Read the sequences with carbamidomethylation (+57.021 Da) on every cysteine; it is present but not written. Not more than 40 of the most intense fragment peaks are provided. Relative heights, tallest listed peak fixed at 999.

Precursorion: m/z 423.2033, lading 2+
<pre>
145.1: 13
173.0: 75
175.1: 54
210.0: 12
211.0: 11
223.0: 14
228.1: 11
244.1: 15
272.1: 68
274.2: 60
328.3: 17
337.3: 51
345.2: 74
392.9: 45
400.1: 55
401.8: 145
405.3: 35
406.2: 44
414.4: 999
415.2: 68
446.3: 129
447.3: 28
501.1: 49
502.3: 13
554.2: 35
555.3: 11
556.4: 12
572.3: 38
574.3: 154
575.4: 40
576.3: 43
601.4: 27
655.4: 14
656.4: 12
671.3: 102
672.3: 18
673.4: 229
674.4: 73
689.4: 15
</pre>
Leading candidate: TDGATGAPGV 0.99
Molecular formula: C34H56N10O15
Mass error: -0.7 ppm
Explained intensity: 66%
Cleavages seen: 5 of 9
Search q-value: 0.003
Observed mass: 844.392 Da
Order taken from the database: T1-G3, G6-A7, G9-V10
Identified fragments:
414.4	parent-H2O++
574.3	b7+
446.3	b5+
671.3	b8+
345.2	b4+
272.1	y3+
274.2	b3+
400.1	y5+
175.1	y2+
501.1	y6+
575.4	b7+ isotope
572.3	y7+
554.2	y7-H2O+
447.3	b5+ isotope
672.3	b8+ isotope
502.3	y6+ isotope
555.3	y7-H2O+ isotope

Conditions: Organisms in this study: Homo sapiens and Mus musculus. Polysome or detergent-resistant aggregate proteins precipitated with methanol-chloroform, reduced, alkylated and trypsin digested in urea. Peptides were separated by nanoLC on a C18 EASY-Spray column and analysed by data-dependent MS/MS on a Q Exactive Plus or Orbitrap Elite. Conditions of this sample: method: CID, ion trap MS/MS peak list (MaxQuant). Proteolysis: trypsin. MS2 resolution: low (0.5 m/z tolerance).